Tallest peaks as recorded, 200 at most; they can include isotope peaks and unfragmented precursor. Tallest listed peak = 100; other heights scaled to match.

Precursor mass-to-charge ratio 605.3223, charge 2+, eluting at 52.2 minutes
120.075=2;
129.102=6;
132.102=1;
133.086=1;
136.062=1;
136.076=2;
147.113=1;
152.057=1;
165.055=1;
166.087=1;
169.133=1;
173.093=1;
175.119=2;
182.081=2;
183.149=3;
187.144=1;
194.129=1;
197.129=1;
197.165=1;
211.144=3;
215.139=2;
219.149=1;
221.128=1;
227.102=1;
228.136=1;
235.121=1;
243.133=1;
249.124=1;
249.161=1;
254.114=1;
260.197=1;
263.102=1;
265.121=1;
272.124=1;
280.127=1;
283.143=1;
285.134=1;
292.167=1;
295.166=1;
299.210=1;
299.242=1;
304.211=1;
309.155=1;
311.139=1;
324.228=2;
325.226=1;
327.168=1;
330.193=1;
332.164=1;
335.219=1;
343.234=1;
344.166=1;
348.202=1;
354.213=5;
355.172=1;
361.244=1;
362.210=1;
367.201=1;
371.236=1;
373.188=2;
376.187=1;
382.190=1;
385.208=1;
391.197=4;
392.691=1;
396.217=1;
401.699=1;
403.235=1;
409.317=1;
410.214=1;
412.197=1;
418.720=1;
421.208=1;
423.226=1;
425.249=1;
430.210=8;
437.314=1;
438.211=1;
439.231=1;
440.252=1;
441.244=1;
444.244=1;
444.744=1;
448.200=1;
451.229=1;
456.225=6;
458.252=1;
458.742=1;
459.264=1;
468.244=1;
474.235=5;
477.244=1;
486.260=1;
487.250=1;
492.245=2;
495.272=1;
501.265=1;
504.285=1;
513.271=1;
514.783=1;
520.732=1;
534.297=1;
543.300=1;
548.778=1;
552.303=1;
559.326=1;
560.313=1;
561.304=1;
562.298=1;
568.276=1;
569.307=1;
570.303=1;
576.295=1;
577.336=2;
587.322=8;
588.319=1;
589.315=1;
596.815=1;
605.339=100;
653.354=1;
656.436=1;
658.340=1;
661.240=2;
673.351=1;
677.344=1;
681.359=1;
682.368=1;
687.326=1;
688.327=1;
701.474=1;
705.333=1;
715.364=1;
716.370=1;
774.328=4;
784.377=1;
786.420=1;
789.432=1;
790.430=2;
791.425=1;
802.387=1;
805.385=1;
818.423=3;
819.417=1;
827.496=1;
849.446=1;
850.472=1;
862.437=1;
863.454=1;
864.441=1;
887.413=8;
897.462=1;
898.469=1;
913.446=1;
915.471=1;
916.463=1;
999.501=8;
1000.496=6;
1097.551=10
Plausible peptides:
1. LPHFYKELY (99%)
Theoretical neutral mass: 1208.6230 Da; Precursor error: +5.8 ppm; Cleavages seen: 7 of 8; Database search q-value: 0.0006; Taxon: Homo sapiens; Measured neutral mass: 1208.630 Da; Residues the ladder does not order: K6-E7
Matched peaks: 182.081 y1, 295.166 y2, 552.303 y4, 715.364 y5, 862.437 y6, 999.501 y7, 548.778 y8^2, 211.144 b2, 348.202 b3, 495.272 b4, 658.340 b5, 915.471 b7, 514.783 b8^2, 534.297 y4-H2O, 330.193 b3-H2O, 385.208 b6-NH3^2, 897.462 b7-H2O, 183.149 a2, 136.076 imm(Y), 716.370 y5 isotope, 898.469 b7-H2O isotope, 1000.496 y7 isotope

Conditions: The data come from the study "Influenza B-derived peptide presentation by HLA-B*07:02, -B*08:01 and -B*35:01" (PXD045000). The material is from Homo sapiens. Conditions of this sample: strain: C1R.B*35:01; material: B-lymphoblastoid cells; genotype: transfected with HLA-B*35:01; treatment: uninfected; extract: HLA class I peptides immunopurified with W6/32 antibody; fraction: pool 3. Peptides analyzed as is, no protease digest. Mass spectrometer: Q Exactive.